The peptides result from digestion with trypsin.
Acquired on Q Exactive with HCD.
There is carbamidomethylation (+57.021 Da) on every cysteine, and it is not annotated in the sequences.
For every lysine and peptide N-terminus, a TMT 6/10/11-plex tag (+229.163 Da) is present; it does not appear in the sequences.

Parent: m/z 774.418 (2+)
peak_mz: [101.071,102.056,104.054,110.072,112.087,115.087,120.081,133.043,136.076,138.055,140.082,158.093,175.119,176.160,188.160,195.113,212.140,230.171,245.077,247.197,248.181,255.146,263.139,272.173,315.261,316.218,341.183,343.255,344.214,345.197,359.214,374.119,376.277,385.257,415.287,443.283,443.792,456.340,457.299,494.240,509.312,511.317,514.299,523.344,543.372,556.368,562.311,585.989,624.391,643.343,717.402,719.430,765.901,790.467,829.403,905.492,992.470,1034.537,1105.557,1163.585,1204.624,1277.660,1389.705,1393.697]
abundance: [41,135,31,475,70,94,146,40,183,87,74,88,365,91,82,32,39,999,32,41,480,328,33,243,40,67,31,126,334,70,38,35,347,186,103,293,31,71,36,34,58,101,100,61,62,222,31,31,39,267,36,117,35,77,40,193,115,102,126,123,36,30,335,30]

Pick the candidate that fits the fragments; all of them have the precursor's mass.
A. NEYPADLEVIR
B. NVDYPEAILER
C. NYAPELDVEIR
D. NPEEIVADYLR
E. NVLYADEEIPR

NVLYADEEIPR, labeled E.

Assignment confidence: 99%
Peaks accounted for: 230.171 = whole tag, 175.119 = y1, 344.214 = b1, 255.146 = y2-17, 443.283 = b2, 643.343 = y5, 272.173 = y2, 556.368 = b3, 905.492 = b6, 385.257 = y3, 136.076 = Y immonium, 102.056 = E immonium, 1105.557 = y9, 1163.585 = b8, 719.430 = b4, 992.470 = y8, 415.287 = a2, 1034.537 = b7, 514.299 = y4, 158.093 = y1-17, 790.467 = b5, 112.087 = R-17 immonium, 316.218 = a1, 829.403 = y7, 1204.624 = y10, 374.119 = int. DEE, 765.901 = p-17^2, 245.077 = int. DE